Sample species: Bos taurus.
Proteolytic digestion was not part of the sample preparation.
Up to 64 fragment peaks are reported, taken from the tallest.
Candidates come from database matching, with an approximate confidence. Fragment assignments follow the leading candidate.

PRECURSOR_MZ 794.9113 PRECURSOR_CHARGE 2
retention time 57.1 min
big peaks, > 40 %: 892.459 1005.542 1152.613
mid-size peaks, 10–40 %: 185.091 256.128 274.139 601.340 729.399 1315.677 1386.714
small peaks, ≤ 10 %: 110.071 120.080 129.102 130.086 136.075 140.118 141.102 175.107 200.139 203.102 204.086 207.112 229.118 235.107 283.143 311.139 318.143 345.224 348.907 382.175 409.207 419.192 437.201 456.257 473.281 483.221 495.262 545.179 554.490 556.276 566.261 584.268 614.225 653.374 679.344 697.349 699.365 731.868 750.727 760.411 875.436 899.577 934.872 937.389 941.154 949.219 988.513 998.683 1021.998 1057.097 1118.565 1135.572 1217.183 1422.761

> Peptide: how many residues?
Residue count: 13.

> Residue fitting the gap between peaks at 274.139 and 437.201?
Taking the difference yields 163.062, in agreement with tyrosine (Y), residue mass 163.063.

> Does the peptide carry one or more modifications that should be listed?
No modification to report.

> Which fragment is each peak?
[(345.224, "y3"), (473.281, "y4"), (601.340, "y5"), (729.399, "y6"), (892.459, "y7"), (1005.542, "y8"), (1152.613, "y9"), (1315.677, "y10"), (1386.714, "y11"), (203.102, "b2"), (274.139, "b3"), (437.201, "b4"), (584.268, "b5"), (697.349, "b6"), (456.257, "y4-NH3"), (875.436, "y7-NH3"), (988.513, "y8-NH3"), (185.091, "b2-H2O"), (256.128, "b3-H2O"), (419.192, "b4-H2O"), (566.261, "b5-H2O"), (679.344, "b6-H2O"), (175.107, "a2"), (409.207, "a4"), (556.276, "a5"), (207.112, "internal AY-CO"), (235.107, "internal AY"), (283.143, "internal YF-CO"), (311.139, "internal YF"), (382.175, "internal AYF"), (483.221, "internal TAYF"), (495.262, "internal AYFL"), (120.080, "F immonium"), (136.075, "Y immonium")]

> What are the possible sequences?
  TTAYFLYQQQGRL | 0.99